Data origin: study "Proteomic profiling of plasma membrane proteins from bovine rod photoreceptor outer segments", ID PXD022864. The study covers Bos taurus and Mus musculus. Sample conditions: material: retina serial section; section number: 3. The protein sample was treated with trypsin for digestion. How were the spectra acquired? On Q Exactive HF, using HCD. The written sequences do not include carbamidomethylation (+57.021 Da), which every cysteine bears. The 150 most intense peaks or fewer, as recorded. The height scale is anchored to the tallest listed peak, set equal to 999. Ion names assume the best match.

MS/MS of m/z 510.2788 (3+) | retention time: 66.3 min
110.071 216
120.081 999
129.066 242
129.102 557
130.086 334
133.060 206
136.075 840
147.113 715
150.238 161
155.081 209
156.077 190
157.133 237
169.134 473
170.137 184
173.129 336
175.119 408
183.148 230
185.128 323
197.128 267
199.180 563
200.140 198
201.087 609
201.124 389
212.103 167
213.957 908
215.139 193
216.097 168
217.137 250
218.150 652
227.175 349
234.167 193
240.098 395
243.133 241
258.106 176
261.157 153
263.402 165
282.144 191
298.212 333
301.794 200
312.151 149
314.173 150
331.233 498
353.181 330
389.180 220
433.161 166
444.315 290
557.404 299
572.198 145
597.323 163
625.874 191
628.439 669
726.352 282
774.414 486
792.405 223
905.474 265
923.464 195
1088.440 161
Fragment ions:
147.113  y(1) +K
218.150  y(2) +A
331.233  y(3) +L
444.315  y(4) +L
557.404  y(5) +L
628.439  y(6) +A
258.106  b(2) +EQ
129.102  y(1)-H2O
130.086  y(1)-NH3
200.140  y(2)-H2O
201.124  y(2)-NH3
240.098  b(2)-H2O
353.181  b(3)-H2O
298.212  internal-ALL
314.173  internal-LEA
Rank 1: EQLEADSQALLLAK
Match confidence: 99%
Molecular formula: C66H113N17O24; Calculated monoisotopic mass: 1527.8144 Da; Error: +0.1 ppm; Share of listed intensity explained: 32%; Cleavages seen: 7 of 13